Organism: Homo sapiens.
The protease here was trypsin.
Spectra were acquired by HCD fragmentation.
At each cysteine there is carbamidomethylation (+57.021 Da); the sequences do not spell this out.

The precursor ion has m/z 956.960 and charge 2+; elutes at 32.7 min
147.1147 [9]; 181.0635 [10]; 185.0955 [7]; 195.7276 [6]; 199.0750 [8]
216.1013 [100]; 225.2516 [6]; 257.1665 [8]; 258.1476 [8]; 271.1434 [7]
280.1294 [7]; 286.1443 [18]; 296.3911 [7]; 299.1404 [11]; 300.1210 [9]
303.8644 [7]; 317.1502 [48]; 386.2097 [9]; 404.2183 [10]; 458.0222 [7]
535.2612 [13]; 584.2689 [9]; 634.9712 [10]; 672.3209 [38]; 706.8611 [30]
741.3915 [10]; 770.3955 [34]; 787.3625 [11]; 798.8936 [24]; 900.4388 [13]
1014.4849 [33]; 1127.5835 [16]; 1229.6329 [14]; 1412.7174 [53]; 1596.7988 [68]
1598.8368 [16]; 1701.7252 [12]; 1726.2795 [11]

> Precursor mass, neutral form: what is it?
Subtract 1.00728 from the m/z and multiply the result by 2: 1911.905 Da.

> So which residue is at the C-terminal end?
That is lysine (K).

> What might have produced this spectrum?
SQTPSPSTLNIDHMEQK
Confidence: 0.90

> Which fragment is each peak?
{"147.1147": "y1", "185.0955": "internal PS", "199.0750": "b2-NH3", "216.1013": "b2", "257.1665": "y2-H2O", "258.1476": "y2-NH3", "286.1443": "internal TPS", "299.1404": "b3-H2O", "300.1210": "b3-NH3", "317.1502": "b3", "386.2097": "y3-H2O", "404.2183": "y3", "535.2612": "y4", "672.3209": "y5", "706.8611": "y12(2+)", "787.3625": "y6", "798.8936": "y14(2+)", "900.4388": "y7", "1014.4849": "y8", "1127.5835": "y9", "1412.7174": "y12", "1596.7988": "y14"}